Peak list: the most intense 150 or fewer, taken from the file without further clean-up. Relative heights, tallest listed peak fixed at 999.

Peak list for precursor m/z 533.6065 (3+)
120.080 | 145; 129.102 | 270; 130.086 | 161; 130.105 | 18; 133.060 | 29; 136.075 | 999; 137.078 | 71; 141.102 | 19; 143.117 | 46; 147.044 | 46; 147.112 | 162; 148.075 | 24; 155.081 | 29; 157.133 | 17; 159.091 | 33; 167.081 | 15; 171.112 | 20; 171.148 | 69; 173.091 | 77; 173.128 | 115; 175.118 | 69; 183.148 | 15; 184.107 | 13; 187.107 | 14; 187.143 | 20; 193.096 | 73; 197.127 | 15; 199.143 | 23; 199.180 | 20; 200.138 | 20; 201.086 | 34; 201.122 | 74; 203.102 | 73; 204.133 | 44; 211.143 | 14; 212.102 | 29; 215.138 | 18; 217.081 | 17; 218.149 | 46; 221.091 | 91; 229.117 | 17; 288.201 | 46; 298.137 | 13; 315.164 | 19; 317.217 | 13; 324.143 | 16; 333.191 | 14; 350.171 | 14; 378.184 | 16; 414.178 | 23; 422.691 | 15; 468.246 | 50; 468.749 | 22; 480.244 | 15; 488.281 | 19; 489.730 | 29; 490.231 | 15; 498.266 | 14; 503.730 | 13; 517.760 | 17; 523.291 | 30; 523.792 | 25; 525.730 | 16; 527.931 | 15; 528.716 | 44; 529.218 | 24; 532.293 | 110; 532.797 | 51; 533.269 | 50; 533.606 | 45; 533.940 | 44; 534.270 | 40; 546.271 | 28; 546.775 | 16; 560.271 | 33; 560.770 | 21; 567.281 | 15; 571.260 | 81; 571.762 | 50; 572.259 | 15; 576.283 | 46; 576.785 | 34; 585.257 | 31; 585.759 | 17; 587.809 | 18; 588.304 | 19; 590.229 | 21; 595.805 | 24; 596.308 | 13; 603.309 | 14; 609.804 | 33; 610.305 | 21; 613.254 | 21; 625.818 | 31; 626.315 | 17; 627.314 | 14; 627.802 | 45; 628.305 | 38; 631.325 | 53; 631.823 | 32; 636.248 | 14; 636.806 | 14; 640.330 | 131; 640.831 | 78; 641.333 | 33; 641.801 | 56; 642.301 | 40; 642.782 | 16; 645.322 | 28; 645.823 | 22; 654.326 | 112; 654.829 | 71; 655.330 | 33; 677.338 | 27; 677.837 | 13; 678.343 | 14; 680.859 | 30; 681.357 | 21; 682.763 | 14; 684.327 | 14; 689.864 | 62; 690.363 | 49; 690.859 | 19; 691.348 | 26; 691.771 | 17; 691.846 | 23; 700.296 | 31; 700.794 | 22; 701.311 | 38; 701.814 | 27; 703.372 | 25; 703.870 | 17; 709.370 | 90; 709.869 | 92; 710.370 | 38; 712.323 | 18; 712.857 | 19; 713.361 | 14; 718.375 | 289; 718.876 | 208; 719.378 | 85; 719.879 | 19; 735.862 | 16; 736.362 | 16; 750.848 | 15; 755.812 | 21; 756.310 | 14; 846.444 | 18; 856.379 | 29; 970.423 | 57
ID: YGVSEPLASNIIVAK with a calcium ion in place of two protons (+37.947 Da) (unlocalised)
Reliability: toss-up
Fragment matches: 129.102 = y1-H2O | 130.086 = y1-NH3 | 130.105 = y1-H2O isotope | 136.075 = immonium Y | 137.078 = immonium Y isotope | 143.117 = internal-VA-CO | 147.112 = y1 | 171.112 = internal-VA | 183.148 = internal-PL-CO | 187.107 = internal-VS | 193.096 = a2 | 200.138 = y2-H2O | 201.122 = y2-NH3 | 211.143 = internal-PL | 218.149 = y2 | 221.091 = b2 | 315.164 = internal-SNI | 317.217 = y3 | 527.931 = p-NH3^3 | 533.606 = p^3 | 533.940 = p^3 isotope | 534.270 = p^3 2nd isotope | 587.809 = y11-H2O^2 | 588.304 = y11-NH3^2 | 631.325 = y12-H2O^2 | 631.823 = y12-H2O^2 isotope | 640.330 = y12^2 | 640.831 = y12^2 isotope | 641.333 = y12^2 2nd isotope | 680.859 = y13-H2O^2 | 681.357 = y13-H2O^2 isotope | 689.864 = y13^2 | 690.363 = y13^2 isotope | 690.859 = y13^2 2nd isotope | 709.370 = y14-H2O^2 | 709.869 = y14-H2O^2 isotope | 710.370 = y14-H2O^2 2nd isotope | 718.375 = y14^2 | 718.876 = y14^2 isotope | 719.378 = y14^2 2nd isotope | 719.879 = y14^2 3rd isotope

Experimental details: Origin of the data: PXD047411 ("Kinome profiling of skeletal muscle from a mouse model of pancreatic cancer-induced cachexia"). The sample was obtained from Mus musculus. Sample details: strain: C57BL/6J; material: quadriceps muscle; extract: multiplexed kinase inhibitor bead enrichment. Cleavage enzyme: trypsin. Instrument: Q Exactive HF; fragmentation: HCD.